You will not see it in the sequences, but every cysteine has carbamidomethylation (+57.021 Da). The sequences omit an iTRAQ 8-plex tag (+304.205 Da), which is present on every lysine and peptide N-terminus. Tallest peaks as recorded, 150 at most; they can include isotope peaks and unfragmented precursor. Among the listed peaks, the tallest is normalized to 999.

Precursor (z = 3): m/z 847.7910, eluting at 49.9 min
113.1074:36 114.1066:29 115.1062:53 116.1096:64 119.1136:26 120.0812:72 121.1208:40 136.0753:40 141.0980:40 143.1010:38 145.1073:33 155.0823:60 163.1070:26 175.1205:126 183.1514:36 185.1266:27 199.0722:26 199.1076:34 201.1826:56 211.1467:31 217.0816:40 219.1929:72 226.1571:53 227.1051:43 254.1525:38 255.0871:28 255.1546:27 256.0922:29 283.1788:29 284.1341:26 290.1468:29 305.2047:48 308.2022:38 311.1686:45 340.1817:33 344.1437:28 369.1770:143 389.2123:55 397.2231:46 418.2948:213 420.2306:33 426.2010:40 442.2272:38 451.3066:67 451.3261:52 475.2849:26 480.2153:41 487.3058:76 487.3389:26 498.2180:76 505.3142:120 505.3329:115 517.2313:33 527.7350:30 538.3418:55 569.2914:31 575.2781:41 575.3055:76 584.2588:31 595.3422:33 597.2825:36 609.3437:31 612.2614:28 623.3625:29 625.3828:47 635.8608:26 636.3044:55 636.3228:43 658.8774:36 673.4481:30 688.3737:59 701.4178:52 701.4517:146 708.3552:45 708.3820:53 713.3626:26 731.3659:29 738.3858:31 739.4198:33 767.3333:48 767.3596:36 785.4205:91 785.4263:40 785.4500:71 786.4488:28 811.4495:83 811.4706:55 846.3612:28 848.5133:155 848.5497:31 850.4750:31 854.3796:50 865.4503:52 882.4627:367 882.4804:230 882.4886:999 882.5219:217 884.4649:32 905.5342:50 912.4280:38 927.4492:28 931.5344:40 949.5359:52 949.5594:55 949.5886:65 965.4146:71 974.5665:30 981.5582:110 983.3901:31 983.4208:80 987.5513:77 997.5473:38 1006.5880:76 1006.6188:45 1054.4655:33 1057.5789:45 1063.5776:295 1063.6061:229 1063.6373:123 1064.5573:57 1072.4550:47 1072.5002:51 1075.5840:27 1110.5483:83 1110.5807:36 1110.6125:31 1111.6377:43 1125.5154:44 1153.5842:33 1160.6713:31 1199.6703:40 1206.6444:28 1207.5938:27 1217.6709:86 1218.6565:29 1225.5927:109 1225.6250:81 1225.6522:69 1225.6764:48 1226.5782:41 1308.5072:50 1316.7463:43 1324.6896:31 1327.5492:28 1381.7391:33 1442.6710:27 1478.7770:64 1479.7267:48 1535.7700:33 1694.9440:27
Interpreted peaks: y(1)+ = 175.1205, y(2)+ = 290.1468, y(3)+ = 389.2123, y(5)+ = 688.3737, y(6)+ = 785.4263, y(7)+ = 882.4804, y(8)+ = 981.5582, y(9)+ = 1110.5807, y(10)+ = 1225.6250, y(11)+ = 1324.6896, y(13)+ = 1478.7770, y(14)+ = 1535.7700, b(1)+ = 418.2948, b(2)+ = 505.3329, b(4)+ = 701.4517, b(6)+ = 949.5594, b(7)+ = 1006.5880, b(8)+ = 1063.6061, b(9)+ = 1160.6713, b(10)+ = 1217.6709, b(11)+ = 1316.7463, y(7)-NH3+ = 865.4503, y(10)-H2O+ = 1207.5938, y(13)-NH3++ = 731.3659, b(6)-H2O+ = 931.5344, b(10)-H2O+ = 1199.6703, a(4)+ = 673.4481, int GPGV = 311.1686, int VDE = 344.1437, int PGVD = 369.1770, int PIW = 397.2231, int PGVDE = 498.2180, int PGVDEV = 597.2825, reporter = 113.1074, reporter = 114.1066, reporter = 115.1062, reporter = 116.1096, reporter = 119.1136, reporter = 121.1208
Shortlist:
1) LSPVFTGGPGVDEVPPIWVDR - 0.99
Mods: only the fixed ones
Intensity explained: 29%
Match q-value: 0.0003
Likely also present: DTDMSEAASDDPELALALQLSVADSSK (4+, m/z 847.68): y(3)+ = 625.3828, b(5)+ = 854.3796, b(6)+ = 983.4208, y(7)+ = 997.5473, b(7)+ = 1054.4655, b(10)+ = 1327.5492

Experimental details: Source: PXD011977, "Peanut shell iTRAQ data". This one is from Arachis hypogaea. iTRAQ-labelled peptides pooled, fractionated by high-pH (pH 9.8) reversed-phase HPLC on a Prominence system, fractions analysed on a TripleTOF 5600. Sample conditions: run type: fraction series; material: shell; extract: high-pH reversed-phase peptide fraction; itraq channels: mixed treatment conditions. The digestion used trypsin. Acquisition was done on TripleTOF 5600.